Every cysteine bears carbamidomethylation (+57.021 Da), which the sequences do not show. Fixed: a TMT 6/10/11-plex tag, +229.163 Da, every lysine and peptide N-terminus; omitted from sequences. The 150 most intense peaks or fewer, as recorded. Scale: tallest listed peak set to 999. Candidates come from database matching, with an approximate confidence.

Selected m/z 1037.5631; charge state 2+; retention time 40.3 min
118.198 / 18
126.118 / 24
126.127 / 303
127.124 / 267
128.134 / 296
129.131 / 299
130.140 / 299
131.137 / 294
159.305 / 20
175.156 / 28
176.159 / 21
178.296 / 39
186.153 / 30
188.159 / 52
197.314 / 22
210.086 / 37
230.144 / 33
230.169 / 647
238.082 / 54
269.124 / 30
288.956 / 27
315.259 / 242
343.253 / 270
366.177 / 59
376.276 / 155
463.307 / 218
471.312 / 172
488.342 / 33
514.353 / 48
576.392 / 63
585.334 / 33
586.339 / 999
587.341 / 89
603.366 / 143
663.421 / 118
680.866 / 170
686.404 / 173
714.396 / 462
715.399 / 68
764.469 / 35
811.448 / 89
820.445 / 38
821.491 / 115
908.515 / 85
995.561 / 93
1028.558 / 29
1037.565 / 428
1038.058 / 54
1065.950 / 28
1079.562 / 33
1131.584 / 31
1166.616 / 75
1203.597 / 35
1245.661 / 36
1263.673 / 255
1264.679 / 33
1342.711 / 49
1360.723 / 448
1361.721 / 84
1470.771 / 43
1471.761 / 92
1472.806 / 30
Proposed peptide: IQDQPPGNSSGTSLSK, probability 99%
Modified residues: only the fixed ones
Formula: C82[13C]8H150N22[15N]2O31
Theoretical neutral mass: 2073.1108 Da
Explained intensity: 89%
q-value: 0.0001
Protein: Nesprin-2 (Syne2, Q6ZWQ0)
Protein positions: 677-692
Taxon: Mus musculus
Annotated peaks: tag reporter at 126.12, tag reporter at 126.13, tag reporter at 127.12, tag reporter at 128.13, tag reporter at 129.13, tag reporter at 130.14, tag reporter at 131.14, tag ion at 230.17, PGN internal at 269.12, a1 at 315.26, b1 at 343.25, PPGN internal at 366.18, y1 at 376.28, y2 at 463.31, b2 at 471.31, y3 at 576.39, b3 at 586.34, b3 isotope at 587.34, y4 at 663.42, y12++ at 680.87, a4 at 686.40, b4 at 714.40, b4 isotope at 715.40, y5 at 764.47, b5 at 811.45, y6 at 821.49, y8 at 995.56, p-H2O++ at 1028.56, p++ at 1037.57, p++ isotope at 1038.06, b8 at 1079.56, y11-H2O at 1245.66, y11 at 1263.67, y11 isotope at 1264.68, y12-H2O at 1342.71, y12 at 1360.72, y12 isotope at 1361.72, y13-H2O at 1470.77, y13-NH3 at 1471.76

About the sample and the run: Species listed for the study: Homo sapiens and Mus musculus. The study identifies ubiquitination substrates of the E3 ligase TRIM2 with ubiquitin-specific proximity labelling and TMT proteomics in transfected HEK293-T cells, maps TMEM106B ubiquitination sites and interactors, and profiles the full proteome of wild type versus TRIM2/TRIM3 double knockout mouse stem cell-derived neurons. Conditions of this sample: method: TMT isobaric labelling, high pH reversed-phase fractionation, nanoLC-MS/MS DDA; fraction: fraction 11. Proteins were cut into peptides with trypsin. Fragmentation by HCD.